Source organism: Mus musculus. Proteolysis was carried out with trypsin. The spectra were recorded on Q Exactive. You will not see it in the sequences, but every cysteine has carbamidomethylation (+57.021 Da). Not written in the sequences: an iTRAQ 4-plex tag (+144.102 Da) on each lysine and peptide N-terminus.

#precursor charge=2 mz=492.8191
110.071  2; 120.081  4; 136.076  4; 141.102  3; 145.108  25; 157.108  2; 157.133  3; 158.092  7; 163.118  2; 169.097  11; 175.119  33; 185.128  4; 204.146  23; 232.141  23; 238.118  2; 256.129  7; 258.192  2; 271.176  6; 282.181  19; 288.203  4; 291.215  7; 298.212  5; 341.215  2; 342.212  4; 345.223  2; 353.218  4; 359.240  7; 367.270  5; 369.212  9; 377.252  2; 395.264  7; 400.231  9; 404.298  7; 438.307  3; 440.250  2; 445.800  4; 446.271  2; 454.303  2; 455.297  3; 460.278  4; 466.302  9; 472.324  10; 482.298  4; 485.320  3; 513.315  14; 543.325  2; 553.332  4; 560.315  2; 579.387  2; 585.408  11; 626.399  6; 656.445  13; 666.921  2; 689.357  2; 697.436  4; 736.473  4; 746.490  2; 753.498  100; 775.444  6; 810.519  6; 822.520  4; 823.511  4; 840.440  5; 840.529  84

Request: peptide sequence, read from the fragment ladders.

Precursor neutral mass is 983.624 Da (m/z 492.8191, charge state 2+).

y fragments, read from the C-terminus, starting with one water and one proton (19.018):
y1 175.119: +156.101 = R
y2 288.203: +113.084 = L/I
y3 359.240: +71.037 = A
y4 472.324: +113.084 = L/I
y5 585.408: +113.084 = L/I
y6 656.445: +71.037 = A
y7 753.498: +97.053 = P
From the last y ion to the intact peptide (MH+): 231.13 = S with the terminal +144.10

b-ion series, N-terminus onward, starting at 1.007 (a proton):
b1 232.141: +231.134 = S with the terminal +144.10
b3 400.231: +168.090 = perhaps A + P (order unknown)
b4 513.315: +113.084 = L/I
b5 626.399: +113.084 = L/I
b6 697.436: +71.037 = A
b7 810.519: +113.083 = L/I
Gap from the last b ion to MH+ - H2O: 156.10 = R

Match = SPALIALR, mass (calc.) = 983.625 Da. Caveat: nothing in these steps tells L from I.

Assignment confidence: 99%
Peak assignments: [(175.119, "y1"), (288.203, "y2"), (359.240, "y3"), (472.324, "y4"), (585.408, "y5"), (656.445, "y6"), (753.498, "y7"), (377.252, "y7 2+"), (232.141, "b1"), (400.231, "b3"), (513.315, "b4"), (626.399, "b5"), (697.436, "b6"), (810.519, "b7"), (157.108, "y1-H2O"), (158.092, "y1-NH3"), (271.176, "y2-NH3"), (342.212, "y3-NH3"), (455.297, "y4-NH3"), (736.473, "y7-NH3"), (204.146, "a1"), (485.320, "a4"), (141.102, "internal PA-CO"), (157.133, "internal AL-CO"), (169.097, "internal PA"), (185.128, "internal AL"), (282.181, "internal PAL"), (298.212, "internal ALI"), (395.264, "internal PALI"), (466.302, "internal PALIA"), (579.387, "internal PALIAL"), (145.108, "intact tag")]